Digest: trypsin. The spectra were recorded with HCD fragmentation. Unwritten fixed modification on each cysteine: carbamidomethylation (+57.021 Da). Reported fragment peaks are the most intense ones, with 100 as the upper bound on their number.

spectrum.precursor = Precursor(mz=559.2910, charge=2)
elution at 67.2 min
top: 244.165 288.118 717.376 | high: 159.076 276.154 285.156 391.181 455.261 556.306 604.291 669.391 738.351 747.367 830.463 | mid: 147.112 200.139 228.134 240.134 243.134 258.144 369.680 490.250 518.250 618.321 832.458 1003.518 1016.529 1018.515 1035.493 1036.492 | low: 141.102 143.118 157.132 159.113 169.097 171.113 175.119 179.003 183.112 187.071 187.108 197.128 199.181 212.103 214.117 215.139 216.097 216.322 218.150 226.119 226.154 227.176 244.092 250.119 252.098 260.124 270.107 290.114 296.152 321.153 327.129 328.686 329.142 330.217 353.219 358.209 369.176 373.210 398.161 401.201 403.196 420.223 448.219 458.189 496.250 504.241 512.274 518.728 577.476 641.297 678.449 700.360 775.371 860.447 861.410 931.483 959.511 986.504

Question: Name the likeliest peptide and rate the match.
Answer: TGEIINVDEK, very high, 99%

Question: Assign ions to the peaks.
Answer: 147.112 -> y1; 276.154 -> y2; 391.181 -> y3; 490.250 -> y4; 604.291 -> y5; 717.376 -> y6; 830.463 -> y7; 959.511 -> y8; 1016.529 -> y9; 159.076 -> b2; 288.118 -> b3; 401.201 -> b4; 258.144 -> y2-18; 270.107 -> b3-18; 260.124 -> a3; 373.210 -> a4; 329.142 -> internal NVD; 458.189 -> internal NVDE

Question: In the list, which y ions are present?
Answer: y1, y2, y3, y4, y5, y6, y7, y8 and y9.

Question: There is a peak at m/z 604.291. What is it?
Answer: At m/z 604.291 the ion is y5, which denotes the last 5 residues (NVDEK), charge 1+.

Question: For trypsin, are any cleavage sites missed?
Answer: The peptide contains none.

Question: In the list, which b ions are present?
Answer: b2, b3 and b4.